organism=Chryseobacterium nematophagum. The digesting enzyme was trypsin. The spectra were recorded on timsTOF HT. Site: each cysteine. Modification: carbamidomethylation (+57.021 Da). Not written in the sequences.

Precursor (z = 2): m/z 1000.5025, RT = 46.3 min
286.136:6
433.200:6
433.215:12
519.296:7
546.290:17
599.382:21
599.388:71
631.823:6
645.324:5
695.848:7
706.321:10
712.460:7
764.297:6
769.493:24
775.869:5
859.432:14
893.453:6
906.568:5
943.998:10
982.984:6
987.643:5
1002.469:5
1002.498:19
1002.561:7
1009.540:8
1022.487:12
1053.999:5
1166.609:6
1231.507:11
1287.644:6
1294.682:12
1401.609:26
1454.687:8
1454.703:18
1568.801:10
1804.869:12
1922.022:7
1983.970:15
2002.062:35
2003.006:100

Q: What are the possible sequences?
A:
1. DVAFICGSDEHGIPITIR [0.99]

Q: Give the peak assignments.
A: [(286.136, "b3"), (433.215, "b4"), (546.290, "b5"), (599.388, "y5"), (706.321, "b6"), (712.460, "y6"), (769.493, "y7"), (893.453, "y16²⁺"), (1231.507, "b11"), (1294.682, "y12"), (1401.609, "b13"), (1454.703, "y13")]

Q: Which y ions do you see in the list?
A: y5, y6, y7, y12, y13 and y16.